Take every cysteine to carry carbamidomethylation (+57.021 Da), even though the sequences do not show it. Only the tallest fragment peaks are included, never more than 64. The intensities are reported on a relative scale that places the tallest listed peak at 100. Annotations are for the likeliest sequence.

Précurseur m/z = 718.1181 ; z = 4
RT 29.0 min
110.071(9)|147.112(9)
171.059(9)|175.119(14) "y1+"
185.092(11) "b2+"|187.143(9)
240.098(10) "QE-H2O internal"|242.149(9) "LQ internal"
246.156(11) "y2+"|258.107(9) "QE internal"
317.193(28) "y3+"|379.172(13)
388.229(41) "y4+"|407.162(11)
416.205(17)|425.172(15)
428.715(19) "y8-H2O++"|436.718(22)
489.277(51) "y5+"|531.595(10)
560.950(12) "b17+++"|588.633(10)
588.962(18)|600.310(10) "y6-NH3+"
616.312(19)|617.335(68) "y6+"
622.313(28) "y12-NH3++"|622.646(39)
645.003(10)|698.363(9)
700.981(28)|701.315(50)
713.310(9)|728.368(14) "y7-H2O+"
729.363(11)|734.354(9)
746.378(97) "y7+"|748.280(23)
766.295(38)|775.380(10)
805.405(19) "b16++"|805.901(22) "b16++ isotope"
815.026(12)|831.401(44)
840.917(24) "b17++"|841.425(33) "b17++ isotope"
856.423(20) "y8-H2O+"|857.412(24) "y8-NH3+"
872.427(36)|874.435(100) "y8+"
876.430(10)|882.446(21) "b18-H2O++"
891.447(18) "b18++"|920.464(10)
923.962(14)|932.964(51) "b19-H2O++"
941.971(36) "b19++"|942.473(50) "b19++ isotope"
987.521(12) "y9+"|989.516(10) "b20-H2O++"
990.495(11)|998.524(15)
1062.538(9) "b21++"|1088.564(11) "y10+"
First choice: SPQNSGGRKSPVQASQATTLQEQTAAAR, probable
Molecular formula: C116H197N41O44 | Intensity explained: 61% | Backbone bonds with an ion: 13 of 27 | Neutral mass: 2868.443 Da | Order not shown by the fragments: S1-P2, Q3-Q16

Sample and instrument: The biological source of the sample is Homo sapiens. The spectra were recorded with HCD fragmentation.